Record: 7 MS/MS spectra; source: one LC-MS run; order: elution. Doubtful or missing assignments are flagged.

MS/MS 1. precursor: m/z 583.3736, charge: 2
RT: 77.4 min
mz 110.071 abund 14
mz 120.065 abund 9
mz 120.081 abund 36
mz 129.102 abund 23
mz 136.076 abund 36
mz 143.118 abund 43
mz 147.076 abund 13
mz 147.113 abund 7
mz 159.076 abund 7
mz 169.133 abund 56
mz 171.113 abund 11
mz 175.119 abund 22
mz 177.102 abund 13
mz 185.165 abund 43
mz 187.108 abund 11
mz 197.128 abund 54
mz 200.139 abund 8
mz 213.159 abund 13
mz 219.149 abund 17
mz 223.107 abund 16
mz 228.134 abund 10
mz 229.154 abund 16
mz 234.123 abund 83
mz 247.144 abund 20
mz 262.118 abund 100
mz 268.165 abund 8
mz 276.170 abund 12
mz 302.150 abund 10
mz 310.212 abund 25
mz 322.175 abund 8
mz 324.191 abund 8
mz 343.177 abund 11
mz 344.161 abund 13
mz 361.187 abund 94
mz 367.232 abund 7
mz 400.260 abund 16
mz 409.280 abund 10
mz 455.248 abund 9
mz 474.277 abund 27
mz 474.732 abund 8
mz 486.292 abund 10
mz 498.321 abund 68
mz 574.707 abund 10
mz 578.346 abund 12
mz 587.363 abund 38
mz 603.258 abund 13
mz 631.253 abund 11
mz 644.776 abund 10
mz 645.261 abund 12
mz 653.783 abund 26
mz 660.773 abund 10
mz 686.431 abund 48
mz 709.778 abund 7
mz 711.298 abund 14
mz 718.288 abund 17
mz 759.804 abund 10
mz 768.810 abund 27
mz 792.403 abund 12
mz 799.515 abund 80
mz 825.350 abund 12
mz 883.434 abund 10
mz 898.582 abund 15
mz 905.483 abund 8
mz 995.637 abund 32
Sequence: GIPVLVLGNKR (prob. 99%)
Calculated mass: 1164.7343 Da; Measured neutral mass: 1164.733 Da; Peptide ends: one end was not made by the enzyme; Residues whose order the peaks leave open: G1-I2, G8-K10
Peak assignments:
mz 110.071 abund 14 <none>
mz 120.065 abund 9 <none>
mz 120.081 abund 36 <none>
mz 129.102 abund 23 <none>
mz 136.076 abund 36 <none>
mz 143.118 abund 43 <a2>
mz 147.076 abund 13 <none>
mz 147.113 abund 7 <none>
mz 159.076 abund 7 <none>
mz 169.133 abund 56 <none>
mz 171.113 abund 11 <b2>
mz 175.119 abund 22 <y1>
mz 177.102 abund 13 <none>
mz 185.165 abund 43 <none>
mz 187.108 abund 11 <none>
mz 197.128 abund 54 <none>
mz 200.139 abund 8 <none>
mz 213.159 abund 13 <none>
mz 219.149 abund 17 <none>
mz 223.107 abund 16 <none>
mz 228.134 abund 10 <none>
mz 229.154 abund 16 <none>
mz 234.123 abund 83 <none>
mz 247.144 abund 20 <none>
mz 262.118 abund 100 <none>
mz 268.165 abund 8 <b3>
mz 276.170 abund 12 <none>
mz 302.150 abund 10 <none>
mz 310.212 abund 25 <int. IPV>
mz 322.175 abund 8 <none>
mz 324.191 abund 8 <none>
mz 343.177 abund 11 <none>
mz 344.161 abund 13 <none>
mz 361.187 abund 94 <none>
mz 367.232 abund 7 <b4>
mz 400.260 abund 16 <y7++>
mz 409.280 abund 10 <int. PVLV>
mz 455.248 abund 9 <none>
mz 474.277 abund 27 <y4>
mz 474.732 abund 8 <none>
mz 486.292 abund 10 <none>
mz 498.321 abund 68 <y9++>
mz 574.707 abund 10 <none>
mz 578.346 abund 12 <none>
mz 587.363 abund 38 <y5>
mz 603.258 abund 13 <none>
mz 631.253 abund 11 <none>
mz 644.776 abund 10 <none>
mz 645.261 abund 12 <none>
mz 653.783 abund 26 <none>
mz 660.773 abund 10 <none>
mz 686.431 abund 48 <y6>
mz 709.778 abund 7 <none>
mz 711.298 abund 14 <none>
mz 718.288 abund 17 <none>
mz 759.804 abund 10 <none>
mz 768.810 abund 27 <none>
mz 792.403 abund 12 <none>
mz 799.515 abund 80 <y7>
mz 825.350 abund 12 <none>
mz 883.434 abund 10 <none>
mz 898.582 abund 15 <y8>
mz 905.483 abund 8 <none>
mz 995.637 abund 32 <y9>

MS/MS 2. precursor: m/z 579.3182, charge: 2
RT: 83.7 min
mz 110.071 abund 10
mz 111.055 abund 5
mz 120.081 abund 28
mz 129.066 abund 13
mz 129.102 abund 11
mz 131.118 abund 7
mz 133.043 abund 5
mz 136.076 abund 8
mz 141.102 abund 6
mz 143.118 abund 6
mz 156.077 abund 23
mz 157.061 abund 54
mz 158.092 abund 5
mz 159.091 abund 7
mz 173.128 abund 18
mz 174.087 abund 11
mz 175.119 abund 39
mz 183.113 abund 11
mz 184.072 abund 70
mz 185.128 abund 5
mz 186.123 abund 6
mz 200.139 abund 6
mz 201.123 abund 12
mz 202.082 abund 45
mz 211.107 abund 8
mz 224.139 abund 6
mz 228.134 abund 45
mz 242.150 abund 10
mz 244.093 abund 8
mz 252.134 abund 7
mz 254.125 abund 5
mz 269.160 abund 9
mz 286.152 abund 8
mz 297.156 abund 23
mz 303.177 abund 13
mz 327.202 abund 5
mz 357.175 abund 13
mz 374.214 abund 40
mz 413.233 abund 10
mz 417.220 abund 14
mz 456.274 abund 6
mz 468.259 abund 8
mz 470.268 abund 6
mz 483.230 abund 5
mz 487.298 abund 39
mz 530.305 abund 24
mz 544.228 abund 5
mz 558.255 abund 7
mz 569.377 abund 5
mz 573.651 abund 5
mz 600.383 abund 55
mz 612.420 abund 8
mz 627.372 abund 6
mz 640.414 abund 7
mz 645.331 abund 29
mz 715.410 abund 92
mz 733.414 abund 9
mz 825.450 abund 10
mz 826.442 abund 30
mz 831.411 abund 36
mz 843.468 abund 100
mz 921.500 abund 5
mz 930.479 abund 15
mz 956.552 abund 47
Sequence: (+57.02)-GSLQDLLAQR (prob. 70%)
Measured neutral mass: 1156.622 Da
Peak assignments:
mz 110.071 abund 10 <none>
mz 111.055 abund 5 <none>
mz 120.081 abund 28 <none>
mz 129.066 abund 13 <none>
mz 129.102 abund 11 <none>
mz 131.118 abund 7 <none>
mz 133.043 abund 5 <none>
mz 136.076 abund 8 <none>
mz 141.102 abund 6 <none>
mz 143.118 abund 6 <none>
mz 156.077 abund 23 <none>
mz 157.061 abund 54 <none>
mz 158.092 abund 5 <y1-NH3>
mz 159.091 abund 7 <none>
mz 173.128 abund 18 <int. SL-CO>
mz 174.087 abund 11 <a2>
mz 175.119 abund 39 <y1>
mz 183.113 abund 11 <int. SL-H2O>
mz 184.072 abund 70 <b2-H2O>
mz 185.128 abund 5 <int. LA>
mz 186.123 abund 6 <none>
mz 200.139 abund 6 <none>
mz 201.123 abund 12 <int. SL>
mz 202.082 abund 45 <b2>
mz 211.107 abund 8 <none>
mz 224.139 abund 6 <none>
mz 228.134 abund 45 <none>
mz 242.150 abund 10 <int. LQ>
mz 244.093 abund 8 <int. QD>
mz 252.134 abund 7 <none>
mz 254.125 abund 5 <none>
mz 269.160 abund 9 <none>
mz 286.152 abund 8 <y2-NH3>
mz 297.156 abund 23 <b3-H2O>
mz 303.177 abund 13 <y2>
mz 327.202 abund 5 <none>
mz 357.175 abund 13 <int. LQD>
mz 374.214 abund 40 <y3>
mz 413.233 abund 10 <y7-H2O++>
mz 417.220 abund 14 <none>
mz 456.274 abund 6 <none>
mz 468.259 abund 8 <none>
mz 470.268 abund 6 <y4-NH3>
mz 483.230 abund 5 <none>
mz 487.298 abund 39 <y4>
mz 530.305 abund 24 <none>
mz 544.228 abund 5 <none>
mz 558.255 abund 7 <b5>
mz 569.377 abund 5 <none>
mz 573.651 abund 5 <none>
mz 600.383 abund 55 <y5>
mz 612.420 abund 8 <none>
mz 627.372 abund 6 <none>
mz 640.414 abund 7 <none>
mz 645.331 abund 29 <none>
mz 715.410 abund 92 <y6>
mz 733.414 abund 9 <none>
mz 825.450 abund 10 <y7-H2O>
mz 826.442 abund 30 <y7-NH3>
mz 831.411 abund 36 <none>
mz 843.468 abund 100 <y7>
mz 921.500 abund 5 <none>
mz 930.479 abund 15 <none>
mz 956.552 abund 47 <y8>

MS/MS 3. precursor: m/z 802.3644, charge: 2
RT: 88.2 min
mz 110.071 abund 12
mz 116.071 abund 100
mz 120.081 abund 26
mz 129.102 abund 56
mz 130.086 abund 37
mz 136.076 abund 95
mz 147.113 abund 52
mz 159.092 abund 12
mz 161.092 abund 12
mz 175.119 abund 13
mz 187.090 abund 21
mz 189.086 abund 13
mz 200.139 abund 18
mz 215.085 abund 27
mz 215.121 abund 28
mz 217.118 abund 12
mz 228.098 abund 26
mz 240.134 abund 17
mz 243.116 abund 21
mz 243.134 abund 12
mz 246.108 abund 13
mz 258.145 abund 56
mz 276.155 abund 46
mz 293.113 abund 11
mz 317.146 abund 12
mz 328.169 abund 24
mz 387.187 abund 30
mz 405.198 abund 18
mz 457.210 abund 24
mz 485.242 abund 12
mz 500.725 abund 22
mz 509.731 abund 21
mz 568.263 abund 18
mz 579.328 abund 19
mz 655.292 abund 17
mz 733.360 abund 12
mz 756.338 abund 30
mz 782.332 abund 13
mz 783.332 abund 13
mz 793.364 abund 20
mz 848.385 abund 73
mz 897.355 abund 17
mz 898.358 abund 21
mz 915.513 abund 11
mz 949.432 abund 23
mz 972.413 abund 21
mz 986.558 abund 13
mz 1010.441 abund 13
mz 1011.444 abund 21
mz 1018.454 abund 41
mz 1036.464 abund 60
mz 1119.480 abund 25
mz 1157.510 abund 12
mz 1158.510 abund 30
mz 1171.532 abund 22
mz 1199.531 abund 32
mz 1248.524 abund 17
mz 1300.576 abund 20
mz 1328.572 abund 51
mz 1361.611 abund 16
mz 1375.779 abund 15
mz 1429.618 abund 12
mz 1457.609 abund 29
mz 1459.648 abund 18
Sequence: unassigned
Measured neutral mass: 1602.714 Da

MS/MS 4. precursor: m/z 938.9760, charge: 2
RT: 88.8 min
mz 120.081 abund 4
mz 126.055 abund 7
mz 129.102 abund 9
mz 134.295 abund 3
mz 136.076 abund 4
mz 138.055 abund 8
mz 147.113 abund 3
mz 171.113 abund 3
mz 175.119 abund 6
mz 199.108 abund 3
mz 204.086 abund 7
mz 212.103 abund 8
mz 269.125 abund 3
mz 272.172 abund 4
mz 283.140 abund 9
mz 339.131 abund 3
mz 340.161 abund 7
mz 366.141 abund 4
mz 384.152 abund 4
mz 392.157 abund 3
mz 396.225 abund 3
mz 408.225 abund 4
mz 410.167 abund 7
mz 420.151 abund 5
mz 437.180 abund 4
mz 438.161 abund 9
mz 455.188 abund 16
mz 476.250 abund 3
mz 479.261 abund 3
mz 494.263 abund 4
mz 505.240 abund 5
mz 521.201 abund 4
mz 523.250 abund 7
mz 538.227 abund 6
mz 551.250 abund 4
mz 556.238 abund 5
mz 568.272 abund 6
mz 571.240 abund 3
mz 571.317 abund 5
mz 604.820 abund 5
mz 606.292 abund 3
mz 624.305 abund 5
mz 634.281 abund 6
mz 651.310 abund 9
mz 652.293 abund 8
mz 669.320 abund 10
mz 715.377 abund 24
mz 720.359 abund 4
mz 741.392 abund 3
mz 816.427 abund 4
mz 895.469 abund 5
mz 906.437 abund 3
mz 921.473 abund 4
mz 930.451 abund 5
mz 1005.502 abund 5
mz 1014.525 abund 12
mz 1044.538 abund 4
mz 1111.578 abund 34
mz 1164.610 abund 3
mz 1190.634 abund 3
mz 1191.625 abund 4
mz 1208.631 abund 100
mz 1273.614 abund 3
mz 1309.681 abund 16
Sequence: DGPNALTPPPTTPE(+57.02)WVK (prob. 70%)
Measured neutral mass: 1875.937 Da
Peak assignments:
mz 120.081 abund 4 <none>
mz 126.055 abund 7 <none>
mz 129.102 abund 9 <y1-H2O>
mz 134.295 abund 3 <none>
mz 136.076 abund 4 <none>
mz 138.055 abund 8 <none>
mz 147.113 abund 3 <y1>
mz 171.113 abund 3 <int. TP-CO>
mz 175.119 abund 6 <none>
mz 199.108 abund 3 <int. TP>
mz 204.086 abund 7 <none>
mz 212.103 abund 8 <int. PN>
mz 269.125 abund 3 <int. GPN>
mz 272.172 abund 4 <none>
mz 283.140 abund 9 <int. PNA>
mz 339.131 abund 3 <none>
mz 340.161 abund 7 <int. GPNA>
mz 366.141 abund 4 <b4-H2O>
mz 384.152 abund 4 <b4>
mz 392.157 abund 3 <none>
mz 396.225 abund 3 <int. PNAL>
mz 408.225 abund 4 <none>
mz 410.167 abund 7 <none>
mz 420.151 abund 5 <none>
mz 437.180 abund 4 <b5-H2O>
mz 438.161 abund 9 <b5-NH3>
mz 455.188 abund 16 <b5>
mz 476.250 abund 3 <none>
mz 479.261 abund 3 <none>
mz 494.263 abund 4 <int. PPPTT>
mz 505.240 abund 5 <none>
mz 521.201 abund 4 <none>
mz 523.250 abund 7 <none>
mz 538.227 abund 6 <none>
mz 551.250 abund 4 <b6-NH3>
mz 556.238 abund 5 <none>
mz 568.272 abund 6 <b6>
mz 571.240 abund 3 <none>
mz 571.317 abund 5 <none>
mz 604.820 abund 5 <y10++>
mz 606.292 abund 3 <none>
mz 624.305 abund 5 <none>
mz 634.281 abund 6 <none>
mz 651.310 abund 9 <b7-H2O>
mz 652.293 abund 8 <b7-NH3>
mz 669.320 abund 10 <b7>
mz 715.377 abund 24 <y5>
mz 720.359 abund 4 <none>
mz 741.392 abund 3 <none>
mz 816.427 abund 4 <y6>
mz 895.469 abund 5 <none>
mz 906.437 abund 3 <none>
mz 921.473 abund 4 <none>
mz 930.451 abund 5 <none>
mz 1005.502 abund 5 <none>
mz 1014.525 abund 12 <y8>
mz 1044.538 abund 4 <none>
mz 1111.578 abund 34 <y9>
mz 1164.610 abund 3 <none>
mz 1190.634 abund 3 <none>
mz 1191.625 abund 4 <none>
mz 1208.631 abund 100 <y10>
mz 1273.614 abund 3 <none>
mz 1309.681 abund 16 <y11>

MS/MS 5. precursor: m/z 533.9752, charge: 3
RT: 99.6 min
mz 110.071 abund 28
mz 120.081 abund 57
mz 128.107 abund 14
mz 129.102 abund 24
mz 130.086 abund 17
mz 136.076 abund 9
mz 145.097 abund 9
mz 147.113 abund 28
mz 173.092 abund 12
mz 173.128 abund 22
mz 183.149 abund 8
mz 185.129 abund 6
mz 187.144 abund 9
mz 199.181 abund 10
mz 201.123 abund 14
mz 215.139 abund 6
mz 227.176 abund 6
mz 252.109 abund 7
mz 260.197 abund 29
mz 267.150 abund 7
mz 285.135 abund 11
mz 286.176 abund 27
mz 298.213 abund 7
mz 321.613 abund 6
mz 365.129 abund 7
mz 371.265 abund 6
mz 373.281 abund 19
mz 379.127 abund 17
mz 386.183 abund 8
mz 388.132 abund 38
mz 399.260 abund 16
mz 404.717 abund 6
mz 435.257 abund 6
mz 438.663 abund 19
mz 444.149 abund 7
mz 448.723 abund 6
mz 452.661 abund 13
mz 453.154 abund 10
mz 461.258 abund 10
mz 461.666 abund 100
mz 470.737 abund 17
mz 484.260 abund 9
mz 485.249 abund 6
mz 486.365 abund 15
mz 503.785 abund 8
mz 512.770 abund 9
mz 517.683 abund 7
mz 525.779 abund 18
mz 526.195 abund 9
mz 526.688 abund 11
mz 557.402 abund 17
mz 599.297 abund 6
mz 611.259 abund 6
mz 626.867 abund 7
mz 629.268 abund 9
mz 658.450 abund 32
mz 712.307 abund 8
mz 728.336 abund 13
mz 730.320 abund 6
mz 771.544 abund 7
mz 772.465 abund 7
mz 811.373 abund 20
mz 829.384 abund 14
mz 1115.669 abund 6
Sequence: VTFHNETITAIILK (prob. 99%)
Calculated mass: 1598.9032 Da; Measured neutral mass: 1598.904 Da; Peptide ends: one end was not made by the enzyme; Residues whose order the peaks leave open: V1-T2
Peak assignments:
mz 110.071 abund 28 <H immonium>
mz 120.081 abund 57 <F immonium>
mz 128.107 abund 14 <none>
mz 129.102 abund 24 <y1-H2O>
mz 130.086 abund 17 <y1-NH3>
mz 136.076 abund 9 <none>
mz 145.097 abund 9 <none>
mz 147.113 abund 28 <y1>
mz 173.092 abund 12 <none>
mz 173.128 abund 22 <a2>
mz 183.149 abund 8 <none>
mz 185.129 abund 6 <none>
mz 187.144 abund 9 <y3++>
mz 199.181 abund 10 <none>
mz 201.123 abund 14 <b2>
mz 215.139 abund 6 <none>
mz 227.176 abund 6 <none>
mz 252.109 abund 7 <none>
mz 260.197 abund 29 <y2>
mz 267.150 abund 7 <none>
mz 285.135 abund 11 <none>
mz 286.176 abund 27 <int. ITA>
mz 298.213 abund 7 <int. AII>
mz 321.613 abund 6 <none>
mz 365.129 abund 7 <none>
mz 371.265 abund 6 <none>
mz 373.281 abund 19 <y3>
mz 379.127 abund 17 <none>
mz 386.183 abund 8 <int. TFH>
mz 388.132 abund 38 <none>
mz 399.260 abund 16 <int. ITAI>
mz 404.717 abund 6 <none>
mz 435.257 abund 6 <none>
mz 438.663 abund 19 <none>
mz 444.149 abund 7 <none>
mz 448.723 abund 6 <none>
mz 452.661 abund 13 <none>
mz 453.154 abund 10 <none>
mz 461.258 abund 10 <none>
mz 461.666 abund 100 <none>
mz 470.737 abund 17 <none>
mz 484.260 abund 9 <none>
mz 485.249 abund 6 <b4>
mz 486.365 abund 15 <y4>
mz 503.785 abund 8 <none>
mz 512.770 abund 9 <none>
mz 517.683 abund 7 <none>
mz 525.779 abund 18 <none>
mz 526.195 abund 9 <none>
mz 526.688 abund 11 <none>
mz 557.402 abund 17 <y5>
mz 599.297 abund 6 <b5>
mz 611.259 abund 6 <none>
mz 626.867 abund 7 <y11++>
mz 629.268 abund 9 <none>
mz 658.450 abund 32 <y6>
mz 712.307 abund 8 <none>
mz 728.336 abund 13 <b6>
mz 730.320 abund 6 <none>
mz 771.544 abund 7 <none>
mz 772.465 abund 7 <none>
mz 811.373 abund 20 <b7-H2O>
mz 829.384 abund 14 <b7>
mz 1115.669 abund 6 <y10>

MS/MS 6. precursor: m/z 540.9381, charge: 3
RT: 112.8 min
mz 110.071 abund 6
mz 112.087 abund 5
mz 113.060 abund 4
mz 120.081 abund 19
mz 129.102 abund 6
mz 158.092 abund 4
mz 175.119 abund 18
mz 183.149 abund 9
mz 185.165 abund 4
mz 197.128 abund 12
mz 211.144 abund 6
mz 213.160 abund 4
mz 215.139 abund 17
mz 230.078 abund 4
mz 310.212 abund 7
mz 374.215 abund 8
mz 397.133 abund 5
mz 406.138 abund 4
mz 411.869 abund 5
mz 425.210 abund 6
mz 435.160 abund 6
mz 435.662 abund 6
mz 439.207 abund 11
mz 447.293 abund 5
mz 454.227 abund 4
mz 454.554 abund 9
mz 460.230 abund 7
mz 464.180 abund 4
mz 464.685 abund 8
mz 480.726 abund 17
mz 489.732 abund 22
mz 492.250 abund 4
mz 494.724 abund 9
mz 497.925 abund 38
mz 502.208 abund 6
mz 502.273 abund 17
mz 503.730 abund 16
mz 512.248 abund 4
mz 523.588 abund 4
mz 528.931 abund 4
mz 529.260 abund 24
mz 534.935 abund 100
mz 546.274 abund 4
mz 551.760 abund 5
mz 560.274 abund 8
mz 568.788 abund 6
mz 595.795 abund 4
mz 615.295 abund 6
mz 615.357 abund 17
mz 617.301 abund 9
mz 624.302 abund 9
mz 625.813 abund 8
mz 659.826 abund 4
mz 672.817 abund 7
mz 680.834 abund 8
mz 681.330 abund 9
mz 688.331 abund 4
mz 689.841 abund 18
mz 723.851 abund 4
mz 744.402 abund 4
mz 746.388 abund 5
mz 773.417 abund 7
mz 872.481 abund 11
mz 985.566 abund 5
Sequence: ELQNLIQELQQAR plus a calcium ion in place of two protons (+37.947 Da), site not determined (prob. 90%)
Measured neutral mass: 1619.792 Da
Peak assignments:
mz 110.071 abund 6 <none>
mz 112.087 abund 5 <R-NH3 immonium>
mz 113.060 abund 4 <none>
mz 120.081 abund 19 <none>
mz 129.102 abund 6 <none>
mz 158.092 abund 4 <y1-NH3>
mz 175.119 abund 18 <y1>
mz 183.149 abund 9 <none>
mz 185.165 abund 4 <none>
mz 197.128 abund 12 <none>
mz 211.144 abund 6 <none>
mz 213.160 abund 4 <none>
mz 215.139 abund 17 <a2>
mz 230.078 abund 4 <none>
mz 310.212 abund 7 <none>
mz 374.215 abund 8 <y3>
mz 397.133 abund 5 <none>
mz 406.138 abund 4 <none>
mz 411.869 abund 5 <none>
mz 425.210 abund 6 <none>
mz 435.160 abund 6 <none>
mz 435.662 abund 6 <none>
mz 439.207 abund 11 <none>
mz 447.293 abund 5 <none>
mz 454.227 abund 4 <none>
mz 454.554 abund 9 <none>
mz 460.230 abund 7 <y11+++>
mz 464.180 abund 4 <none>
mz 464.685 abund 8 <none>
mz 480.726 abund 17 <none>
mz 489.732 abund 22 <none>
mz 492.250 abund 4 <none>
mz 494.724 abund 9 <none>
mz 497.925 abund 38 <y12+++>
mz 502.208 abund 6 <none>
mz 502.273 abund 17 <y4>
mz 503.730 abund 16 <y8-NH3++>
mz 512.248 abund 4 <y8++>
mz 523.588 abund 4 <none>
mz 528.931 abund 4 <none>
mz 529.260 abund 24 <none>
mz 534.935 abund 100 <precursor-H2O+++>
mz 546.274 abund 4 <none>
mz 551.760 abund 5 <none>
mz 560.274 abund 8 <y9-NH3++>
mz 568.788 abund 6 <y9++>
mz 595.795 abund 4 <none>
mz 615.295 abund 6 <none>
mz 615.357 abund 17 <y5>
mz 617.301 abund 9 <y10-NH3++>
mz 624.302 abund 9 <none>
mz 625.813 abund 8 <y10++>
mz 659.826 abund 4 <none>
mz 672.817 abund 7 <none>
mz 680.834 abund 8 <y11-H2O++>
mz 681.330 abund 9 <y11-NH3++>
mz 688.331 abund 4 <none>
mz 689.841 abund 18 <y11++>
mz 723.851 abund 4 <none>
mz 744.402 abund 4 <none>
mz 746.388 abund 5 <y12++>
mz 773.417 abund 7 <none>
mz 872.481 abund 11 <none>
mz 985.566 abund 5 <none>

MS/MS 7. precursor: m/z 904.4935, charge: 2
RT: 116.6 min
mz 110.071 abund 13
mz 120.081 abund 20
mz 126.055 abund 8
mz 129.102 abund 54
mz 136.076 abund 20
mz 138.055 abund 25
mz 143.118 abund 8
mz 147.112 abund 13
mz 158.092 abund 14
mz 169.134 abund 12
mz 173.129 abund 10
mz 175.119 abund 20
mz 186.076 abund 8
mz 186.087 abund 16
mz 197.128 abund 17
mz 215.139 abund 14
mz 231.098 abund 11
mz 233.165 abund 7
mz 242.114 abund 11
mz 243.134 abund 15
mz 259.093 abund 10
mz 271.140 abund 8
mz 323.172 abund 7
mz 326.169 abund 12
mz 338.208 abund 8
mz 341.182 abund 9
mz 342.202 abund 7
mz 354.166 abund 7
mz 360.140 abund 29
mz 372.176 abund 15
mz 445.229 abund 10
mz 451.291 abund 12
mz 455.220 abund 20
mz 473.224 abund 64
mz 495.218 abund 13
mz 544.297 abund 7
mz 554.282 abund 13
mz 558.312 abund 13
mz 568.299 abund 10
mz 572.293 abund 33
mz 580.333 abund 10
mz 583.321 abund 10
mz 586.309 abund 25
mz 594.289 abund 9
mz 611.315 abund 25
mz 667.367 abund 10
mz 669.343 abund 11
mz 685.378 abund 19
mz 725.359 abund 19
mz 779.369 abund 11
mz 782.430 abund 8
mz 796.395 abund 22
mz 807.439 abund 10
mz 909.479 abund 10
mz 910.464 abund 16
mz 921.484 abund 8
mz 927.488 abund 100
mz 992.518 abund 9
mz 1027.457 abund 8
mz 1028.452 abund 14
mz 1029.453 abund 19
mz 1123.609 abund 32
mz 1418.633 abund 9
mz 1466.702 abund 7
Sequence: ITEELVPVPGSVNGVNAL (prob. 90%)
Calculated mass: 1806.9727 Da; Measured neutral mass: 1806.972 Da; Peptide ends: one end was not made by the enzyme; Residues whose order the peaks leave open: I1-T2, P9-L18
Peak assignments:
mz 110.071 abund 13 <none>
mz 120.081 abund 20 <none>
mz 126.055 abund 8 <none>
mz 129.102 abund 54 <none>
mz 136.076 abund 20 <none>
mz 138.055 abund 25 <none>
mz 143.118 abund 8 <none>
mz 147.112 abund 13 <none>
mz 158.092 abund 14 <none>
mz 169.134 abund 12 <none>
mz 173.129 abund 10 <none>
mz 175.119 abund 20 <none>
mz 186.076 abund 8 <none>
mz 186.087 abund 16 <none>
mz 197.128 abund 17 <b2-H2O>
mz 215.139 abund 14 <b2>
mz 231.098 abund 11 <none>
mz 233.165 abund 7 <none>
mz 242.114 abund 11 <int. PGS>
mz 243.134 abund 15 <none>
mz 259.093 abund 10 <none>
mz 271.140 abund 8 <int. VNG>
mz 323.172 abund 7 <none>
mz 326.169 abund 12 <b3-H2O>
mz 338.208 abund 8 <none>
mz 341.182 abund 9 <int. VPGS>
mz 342.202 abund 7 <int. ELV>
mz 354.166 abund 7 <int. EEL-H2O>
mz 360.140 abund 29 <int. TEE>
mz 372.176 abund 15 <int. EEL>
mz 445.229 abund 10 <a4>
mz 451.291 abund 12 <none>
mz 455.220 abund 20 <none>
mz 473.224 abund 64 <b4>
mz 495.218 abund 13 <none>
mz 544.297 abund 7 <none>
mz 554.282 abund 13 <none>
mz 558.312 abund 13 <a5>
mz 568.299 abund 10 <b5-H2O>
mz 572.293 abund 33 <none>
mz 580.333 abund 10 <none>
mz 583.321 abund 10 <none>
mz 586.309 abund 25 <b5>
mz 594.289 abund 9 <none>
mz 611.315 abund 25 <none>
mz 667.367 abund 10 <b6-H2O>
mz 669.343 abund 11 <none>
mz 685.378 abund 19 <b6>
mz 725.359 abund 19 <none>
mz 779.369 abund 11 <none>
mz 782.430 abund 8 <b7>
mz 796.395 abund 22 <none>
mz 807.439 abund 10 <none>
mz 909.479 abund 10 <y10-H2O>
mz 910.464 abund 16 <y10-NH3>
mz 921.484 abund 8 <none>
mz 927.488 abund 100 <y10>
mz 992.518 abund 9 <none>
mz 1027.457 abund 8 <none>
mz 1028.452 abund 14 <none>
mz 1029.453 abund 19 <none>
mz 1123.609 abund 32 <y12>
mz 1418.633 abund 9 <none>
mz 1466.702 abund 7 <none>

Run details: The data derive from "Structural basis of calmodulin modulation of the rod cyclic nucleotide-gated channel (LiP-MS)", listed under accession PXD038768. Sampled organism(s): Bos taurus. Limited proteolysis coupled to mass spectrometry (LiP-MS) was used to map structural changes in the rod cyclic nucleotide-gated channel when it binds calmodulin, directly in native bovine rod outer segment membranes. Membrane suspensions were incubated with increasing amounts of calmodulin (0-3 ug) and briefly digested with proteinase K (LiP), or mock-treated with water as trypsin-only controls, in quadruplicates. The sample: material: rod outer segment membranes. For digestion, trypsin was used. Spectra were recorded on Orbitrap Exploris 480 using HCD fragmentation.